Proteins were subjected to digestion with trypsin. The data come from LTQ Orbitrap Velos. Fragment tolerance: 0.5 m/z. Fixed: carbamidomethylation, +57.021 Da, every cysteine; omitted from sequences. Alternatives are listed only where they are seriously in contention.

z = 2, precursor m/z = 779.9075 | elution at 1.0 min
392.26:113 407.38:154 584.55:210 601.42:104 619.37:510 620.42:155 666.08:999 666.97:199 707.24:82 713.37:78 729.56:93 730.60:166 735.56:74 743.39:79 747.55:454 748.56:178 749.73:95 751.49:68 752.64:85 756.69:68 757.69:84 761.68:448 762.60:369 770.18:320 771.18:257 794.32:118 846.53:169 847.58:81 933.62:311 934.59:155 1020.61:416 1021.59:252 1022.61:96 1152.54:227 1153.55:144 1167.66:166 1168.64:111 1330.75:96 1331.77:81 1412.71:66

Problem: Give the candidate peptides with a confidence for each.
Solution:
#1 VEYFSSVKPDLFK (confident, 99%)

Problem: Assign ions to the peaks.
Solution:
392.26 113 b3
407.38 154 y3
584.55 210 y10++
601.42 104 y5-H2O
619.37 510 y5
620.42 155 y5 iso1
666.08 999 y11++
666.97 199 ?
707.24 82 ?
713.37 78 b6
729.56 93 y6-H2O
730.60 166 y12++
735.56 74 ?
743.39 79 ?
747.55 454 y6
748.56 178 y6 iso1
749.73 95 ?
751.49 68 ?
752.64 85 ?
756.69 68 ?
757.69 84 ?
761.68 448 ?
762.60 369 ?
770.18 320 ?
771.18 257 ?
794.32 118 b7-H2O
846.53 169 y7
847.58 81 y7 iso1
933.62 311 y8
934.59 155 y8 iso1
1020.61 416 y9
1021.59 252 y9 iso1
1022.61 96 ?
1152.54 227 b10
1153.55 144 b10 iso1
1167.66 166 y10
1168.64 111 y10 iso1
1330.75 96 y11
1331.77 81 y11 iso1
1412.71 66 b12

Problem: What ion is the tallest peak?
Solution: Ion y11++ is the peak at m/z 666.08: the last 11 residues (YFSSVKPDLFK), charge 2+.